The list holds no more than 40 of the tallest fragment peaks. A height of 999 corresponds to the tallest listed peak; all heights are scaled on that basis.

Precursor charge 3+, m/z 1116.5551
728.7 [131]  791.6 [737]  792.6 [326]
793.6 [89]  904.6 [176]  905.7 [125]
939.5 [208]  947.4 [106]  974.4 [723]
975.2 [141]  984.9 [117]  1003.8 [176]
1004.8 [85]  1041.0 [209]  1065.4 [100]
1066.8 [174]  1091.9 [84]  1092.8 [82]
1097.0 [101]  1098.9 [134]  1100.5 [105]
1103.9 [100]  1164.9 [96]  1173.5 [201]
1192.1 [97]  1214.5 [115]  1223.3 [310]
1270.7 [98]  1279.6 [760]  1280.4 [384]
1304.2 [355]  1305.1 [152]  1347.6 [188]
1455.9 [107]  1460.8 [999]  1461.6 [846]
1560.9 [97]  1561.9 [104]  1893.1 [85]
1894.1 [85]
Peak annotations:
mz,ion
791.6,y7
904.6,y8
1003.8,y9
1455.9,y13
728.7,y13²⁺
984.9,y17²⁺
1098.9,y19²⁺
1347.6,y24²⁺
1041.0,y28³⁺
1893.1,b17
947.4,b17²⁺
1173.5,b21²⁺
1279.6,b23²⁺
939.5,a9
792.6,y7 isotope
905.7,y8 isotope
1004.8,y9 isotope
1894.1,b17 isotope
Rank 1: VEAEPESPQGQEVFHDLPQQVVLPPESFSK
Reliability: 60%
Observed mass: 3346.643 Da

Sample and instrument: Derived from Selaginella moellendorffii. Sample conditions: run type: fraction series; material: green tissue; extract: native protein extract, size exclusion chromatography; fraction: SEC fraction 06. Digestion of the proteins employed trypsin. Which instrument? Orbitrap Fusion Lumos. The fragment scans are low resolution (about ±0.5 m/z).